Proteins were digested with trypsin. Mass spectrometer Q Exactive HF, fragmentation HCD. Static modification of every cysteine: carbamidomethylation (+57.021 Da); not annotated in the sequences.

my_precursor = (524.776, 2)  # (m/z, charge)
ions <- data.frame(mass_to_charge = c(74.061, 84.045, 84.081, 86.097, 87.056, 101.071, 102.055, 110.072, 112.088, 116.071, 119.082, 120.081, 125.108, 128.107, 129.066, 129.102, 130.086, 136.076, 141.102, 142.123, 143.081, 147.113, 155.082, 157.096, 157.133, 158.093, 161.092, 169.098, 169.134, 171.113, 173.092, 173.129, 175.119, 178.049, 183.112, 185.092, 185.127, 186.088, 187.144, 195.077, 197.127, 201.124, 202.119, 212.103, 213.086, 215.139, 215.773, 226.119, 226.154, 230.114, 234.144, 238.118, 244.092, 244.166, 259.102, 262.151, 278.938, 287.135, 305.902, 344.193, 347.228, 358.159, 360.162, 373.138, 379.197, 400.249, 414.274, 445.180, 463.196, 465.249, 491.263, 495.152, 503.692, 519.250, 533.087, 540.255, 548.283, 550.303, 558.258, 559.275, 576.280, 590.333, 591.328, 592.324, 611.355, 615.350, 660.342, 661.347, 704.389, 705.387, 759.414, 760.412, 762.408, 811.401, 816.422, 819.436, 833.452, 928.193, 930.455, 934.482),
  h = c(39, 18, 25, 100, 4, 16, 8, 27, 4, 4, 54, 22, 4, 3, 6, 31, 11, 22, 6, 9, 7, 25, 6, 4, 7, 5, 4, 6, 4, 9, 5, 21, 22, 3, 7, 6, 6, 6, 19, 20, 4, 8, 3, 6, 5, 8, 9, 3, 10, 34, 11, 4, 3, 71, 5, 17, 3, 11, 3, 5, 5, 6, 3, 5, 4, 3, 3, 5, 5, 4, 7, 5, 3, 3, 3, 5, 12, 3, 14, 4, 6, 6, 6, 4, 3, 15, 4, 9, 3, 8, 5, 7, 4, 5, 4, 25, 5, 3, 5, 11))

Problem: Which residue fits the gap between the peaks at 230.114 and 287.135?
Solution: Spacing 57.021 -> glycine (G), residue mass 57.021.

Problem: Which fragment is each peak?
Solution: 147.11 (y1 +K); 244.17 (y2 +P); 414.27 (y4 +GI); 615.35 (y7 +GGS); 762.41 (y8 +F); 819.44 (y9 +G); 230.11 (b2 +TQ); 287.14 (b3 +G); 129.10 (y1-H2O); 130.09 (y1-NH3); 226.15 (y2-H2O); 465.25 (y10-H2O^2); 212.10 (b2-H2O); 213.09 (b2-NH3); 74.06 (a1); 202.12 (a2); 259.10 (int. GGSG); 84.05 (Imm-Q-NH3); 84.08 (Imm-K-NH3); 86.10 (Imm-L/I); 101.07 (Imm-Q); 120.08 (Imm-F)

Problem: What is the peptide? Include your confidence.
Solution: TQGFGGSGIPK - 99%

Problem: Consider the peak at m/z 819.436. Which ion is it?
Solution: Ion: y9. m/z: 819.436. Corresponds to the last 9 residues (GFGGSGIPK), charge 1+.

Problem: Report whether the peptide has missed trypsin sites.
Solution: Count: 0.

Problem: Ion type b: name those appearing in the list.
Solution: b2 and b3.

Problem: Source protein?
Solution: Kunitz-type protease inhibitor 1 (SPINT1, O43278), residues 154 to 164.